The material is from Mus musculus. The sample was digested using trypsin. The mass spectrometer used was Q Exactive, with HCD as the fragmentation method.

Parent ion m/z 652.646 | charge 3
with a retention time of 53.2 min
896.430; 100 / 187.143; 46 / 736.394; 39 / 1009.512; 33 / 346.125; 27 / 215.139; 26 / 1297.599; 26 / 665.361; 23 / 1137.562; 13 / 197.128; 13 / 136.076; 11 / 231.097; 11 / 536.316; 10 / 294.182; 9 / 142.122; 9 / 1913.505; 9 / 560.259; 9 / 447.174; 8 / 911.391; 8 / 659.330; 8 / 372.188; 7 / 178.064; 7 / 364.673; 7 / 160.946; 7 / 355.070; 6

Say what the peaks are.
{"294.182": "y2 +FK", "536.316": "y3 +K(gg)", "665.361": "y4 +E", "736.394": "y5 +A", "896.430": "y6 +C(cam)", "1009.512": "y7 +L", "1137.562": "y8 +Q", "1297.599": "y9 +C(cam)", "215.139": "b2 +IT", "560.259": "b5 +TED", "659.330": "b6 +V", "197.128": "b2-H2O", "187.143": "a2", "231.097": "int TE", "346.125": "int TED", "372.188": "int EK(gg)", "447.174": "int TTED"}

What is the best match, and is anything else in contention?
- ITTEDVC(cam)QLC(cam)AEK(gg)FK	0.99

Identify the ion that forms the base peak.
m/z 896.430 is assigned as y6, that is, the last 6 residues (CAEKFK), charge 1+.

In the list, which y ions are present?
y2, y3, y4, y5, y6, y7, y8 and y9.

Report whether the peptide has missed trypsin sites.
Zero.

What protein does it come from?
Ras and Rab interactor 2 (Rin2, Q9D684), residues 822 to 836.